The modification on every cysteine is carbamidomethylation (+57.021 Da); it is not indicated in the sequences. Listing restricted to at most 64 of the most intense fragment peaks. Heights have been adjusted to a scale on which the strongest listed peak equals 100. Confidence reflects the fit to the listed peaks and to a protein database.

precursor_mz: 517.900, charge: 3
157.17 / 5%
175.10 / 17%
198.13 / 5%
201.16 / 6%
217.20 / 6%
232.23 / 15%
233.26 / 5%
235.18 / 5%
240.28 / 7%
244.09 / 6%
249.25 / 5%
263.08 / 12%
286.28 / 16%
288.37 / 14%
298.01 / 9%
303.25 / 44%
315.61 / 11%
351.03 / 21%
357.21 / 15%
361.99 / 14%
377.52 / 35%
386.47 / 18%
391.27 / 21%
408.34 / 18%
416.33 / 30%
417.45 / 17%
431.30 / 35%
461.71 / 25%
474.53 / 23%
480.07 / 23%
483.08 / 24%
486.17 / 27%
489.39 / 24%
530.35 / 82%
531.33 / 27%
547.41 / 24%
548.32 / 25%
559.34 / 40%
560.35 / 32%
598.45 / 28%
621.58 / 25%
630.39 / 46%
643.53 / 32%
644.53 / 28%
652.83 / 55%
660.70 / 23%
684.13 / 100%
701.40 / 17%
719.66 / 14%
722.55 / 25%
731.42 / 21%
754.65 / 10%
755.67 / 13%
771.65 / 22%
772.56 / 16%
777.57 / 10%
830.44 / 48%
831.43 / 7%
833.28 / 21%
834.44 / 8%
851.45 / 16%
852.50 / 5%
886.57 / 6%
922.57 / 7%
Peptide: [Delta:H(2)C(2)]-SGDACIAEYQQAGR, 0.85 or anything else, 0.15
Modified residues: an acetaldehyde adduct on the N-terminus; Theoretical neutral mass: 1550.6784 Da; Explained intensity: 30%; Taxon: Escherichia coli
Identified fragments:
* 175.10 = y1 +R
* 232.23 = y2 +G
* 303.25 = y3 +A
* 431.30 = y4 +Q
* 559.34 = y5 +Q
* 722.55 = y6 +Y
* 361.99 = y6++
* 851.45 = y7 +E
* 922.57 = y8 +A
* 461.71 = y8++
* 598.45 = y10++ +CI
* 357.21 = b4
* 630.39 = b6 +CI
* 701.40 = b7 +A
* 830.44 = b8 +E
* 157.17 = y1-H2O
* 286.28 = b3 or y3-NH3
* 831.43 = b8 M+1
* 852.50 = y7 M+1

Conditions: This sample is of Homo sapiens origin. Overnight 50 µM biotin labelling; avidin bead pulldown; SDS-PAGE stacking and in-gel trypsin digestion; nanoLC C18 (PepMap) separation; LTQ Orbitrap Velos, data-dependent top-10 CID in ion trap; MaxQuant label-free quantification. Sample conditions: strain: MDA-MB-231; material: cells; extract: avidin pulldown of biotinylated proteins. Digested with trypsin. Measurements were performed with LTQ Orbitrap Velos as the instrument. Fragment m/z values are accurate only to about 0.5.